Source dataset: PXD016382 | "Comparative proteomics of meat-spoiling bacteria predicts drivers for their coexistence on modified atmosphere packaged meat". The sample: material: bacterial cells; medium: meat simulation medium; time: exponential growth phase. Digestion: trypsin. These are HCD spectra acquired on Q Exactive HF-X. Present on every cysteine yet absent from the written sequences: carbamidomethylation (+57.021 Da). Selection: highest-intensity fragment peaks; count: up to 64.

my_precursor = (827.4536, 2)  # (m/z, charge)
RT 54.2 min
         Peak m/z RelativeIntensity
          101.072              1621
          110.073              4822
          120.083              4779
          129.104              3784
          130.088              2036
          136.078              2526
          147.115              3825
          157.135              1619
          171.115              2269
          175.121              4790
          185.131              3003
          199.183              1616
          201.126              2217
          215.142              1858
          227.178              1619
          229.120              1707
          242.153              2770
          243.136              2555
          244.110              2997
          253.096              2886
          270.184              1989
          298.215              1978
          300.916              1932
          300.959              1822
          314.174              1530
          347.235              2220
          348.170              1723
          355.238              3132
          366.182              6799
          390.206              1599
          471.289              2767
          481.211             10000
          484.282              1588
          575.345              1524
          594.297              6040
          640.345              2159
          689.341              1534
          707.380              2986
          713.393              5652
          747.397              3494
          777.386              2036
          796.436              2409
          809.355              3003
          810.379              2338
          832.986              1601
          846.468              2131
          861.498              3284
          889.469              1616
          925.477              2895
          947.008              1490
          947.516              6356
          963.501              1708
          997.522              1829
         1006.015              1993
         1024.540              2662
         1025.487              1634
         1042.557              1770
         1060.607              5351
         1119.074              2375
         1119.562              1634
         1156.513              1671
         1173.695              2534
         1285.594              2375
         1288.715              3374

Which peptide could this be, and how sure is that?
1. DIHDILTVGDEVTVK | 0.99

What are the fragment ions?
110.073 imm. H, 129.104 y1-H2O, 130.088 y1-NH3, 147.115 y1, 199.183 internal IL-CO, 201.126 a2, 215.142 internal LT, 227.178 internal IL, 229.120 b2, 253.096 internal HD, 347.235 y3, 348.170 b3-H2O, 366.182 b3, 481.211 b4, 575.345 y5, 594.297 b5, 707.380 b6, 713.393 y13^2+, 747.397 y7, 846.468 y8, 947.516 y9, 1060.607 y10, 1173.695 y11, 1288.715 y12

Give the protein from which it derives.
Putative RNA degradation protein (BTBSAS_60010, A0A1D2JZ21, Brochothrix thermosphacta), residues 45 to 59.